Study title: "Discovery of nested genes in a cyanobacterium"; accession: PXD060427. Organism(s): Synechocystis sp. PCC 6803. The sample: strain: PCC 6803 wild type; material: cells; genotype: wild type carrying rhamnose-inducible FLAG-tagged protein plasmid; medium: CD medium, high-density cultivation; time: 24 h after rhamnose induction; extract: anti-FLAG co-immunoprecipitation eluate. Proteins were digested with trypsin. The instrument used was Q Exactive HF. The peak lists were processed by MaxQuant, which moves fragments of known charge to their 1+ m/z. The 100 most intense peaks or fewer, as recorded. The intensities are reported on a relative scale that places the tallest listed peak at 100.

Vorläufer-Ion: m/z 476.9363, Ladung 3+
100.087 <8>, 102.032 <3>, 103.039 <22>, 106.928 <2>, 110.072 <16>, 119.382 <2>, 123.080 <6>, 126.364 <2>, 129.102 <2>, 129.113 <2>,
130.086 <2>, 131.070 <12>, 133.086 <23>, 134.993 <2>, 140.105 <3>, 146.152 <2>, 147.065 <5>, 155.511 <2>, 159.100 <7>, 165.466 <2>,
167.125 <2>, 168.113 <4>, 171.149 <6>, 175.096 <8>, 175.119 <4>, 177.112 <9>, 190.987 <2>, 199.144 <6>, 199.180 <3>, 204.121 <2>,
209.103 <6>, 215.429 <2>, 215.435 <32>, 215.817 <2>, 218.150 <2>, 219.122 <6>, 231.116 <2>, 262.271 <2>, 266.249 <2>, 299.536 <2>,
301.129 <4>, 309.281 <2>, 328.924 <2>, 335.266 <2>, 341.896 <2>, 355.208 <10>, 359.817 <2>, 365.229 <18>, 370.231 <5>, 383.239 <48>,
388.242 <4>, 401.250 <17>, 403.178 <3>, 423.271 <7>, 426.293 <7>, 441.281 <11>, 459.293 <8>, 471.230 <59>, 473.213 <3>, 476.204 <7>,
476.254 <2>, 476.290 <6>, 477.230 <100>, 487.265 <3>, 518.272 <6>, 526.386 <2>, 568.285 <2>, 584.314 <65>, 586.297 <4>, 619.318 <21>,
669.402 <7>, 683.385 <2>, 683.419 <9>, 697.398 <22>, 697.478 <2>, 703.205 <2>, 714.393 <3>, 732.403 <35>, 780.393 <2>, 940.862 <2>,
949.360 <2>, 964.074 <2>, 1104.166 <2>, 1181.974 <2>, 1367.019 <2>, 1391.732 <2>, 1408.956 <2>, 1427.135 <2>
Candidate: RAGADLILTYHAK
Probability: 99%
Molecular formula: C64H105N19O18 | Theoretical neutral mass: 1427.7885 Da | Cleavages seen: 7 of 12 | Taxon: Synechocystis sp.
Annotated peaks:
110.072 → immonium H
129.102 → y1-H2O
129.113 → a1
130.086 → y1-NH3
218.150 → y2
355.208 → y3
471.230 → b5
473.213 → int(TYHA)
518.272 → y4
584.314 → b6
619.318 → y5
669.402 → a7
697.398 → b7
714.393 → y6-H2O
732.403 → y6